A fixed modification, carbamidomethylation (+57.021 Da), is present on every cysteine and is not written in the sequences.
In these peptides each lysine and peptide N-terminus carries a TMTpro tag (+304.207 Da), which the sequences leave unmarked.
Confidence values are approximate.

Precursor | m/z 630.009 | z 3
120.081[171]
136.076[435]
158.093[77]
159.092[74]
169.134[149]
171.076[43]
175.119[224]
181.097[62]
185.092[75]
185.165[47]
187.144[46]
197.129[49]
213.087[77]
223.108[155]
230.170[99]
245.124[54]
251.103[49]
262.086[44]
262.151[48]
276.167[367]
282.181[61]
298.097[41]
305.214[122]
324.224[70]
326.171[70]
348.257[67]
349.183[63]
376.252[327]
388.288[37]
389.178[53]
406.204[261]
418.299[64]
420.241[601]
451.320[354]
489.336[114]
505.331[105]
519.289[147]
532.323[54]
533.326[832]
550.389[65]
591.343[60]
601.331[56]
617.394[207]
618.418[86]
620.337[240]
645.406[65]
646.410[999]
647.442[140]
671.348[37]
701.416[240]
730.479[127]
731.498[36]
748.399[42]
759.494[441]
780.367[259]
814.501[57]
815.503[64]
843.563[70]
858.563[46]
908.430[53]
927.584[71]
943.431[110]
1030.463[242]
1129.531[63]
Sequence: DIILVSYCTLGSSR 99%
Mods: only the fixed ones
Elemental formula: C76[13C]7H139N19[15N]2O26S
Theoretical neutral mass: 1887.0096 Da
Matched intensity: 61%
Backbone bonds with an ion: 13 of 13
From protein: 3-alpha-hydroxysteroid dehydrogenase (Akr1c9, P23457)
Residues: 210-223
Species: Rattus norvegicus
Precursor neutral mass: 1887.005 Da
Order taken from the database: none
Interpreted peaks:
mz,ion
136.076,Imm-Y
158.093,y1-NH3+
175.119,y1+
223.108,internal SY-CO
245.124,y2-NH3+
251.103,internal SY
262.086,internal CT
262.151,y2+
305.214,cleaved tag
349.183,y3+
389.178,y4-NH3+
406.204,y4+
420.241,b1+
505.331,a2+
519.289,y5+
533.326,b2+
618.418,a3+
620.337,y6+
646.410,b3+
731.498,a4+
759.494,b4+
780.367,y7+
858.563,b5+
927.584,b6-H2O+
943.431,y8+
1030.463,y9+
1129.531,y10+

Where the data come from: Sample: Rattus norvegicus. Recorded for this sample: strain: Wistar (RjHan:WI), male; material: liver; fraction: 1. The proteins underwent trypsin digestion. Mass spectrometer Q Exactive HF, fragmentation HCD.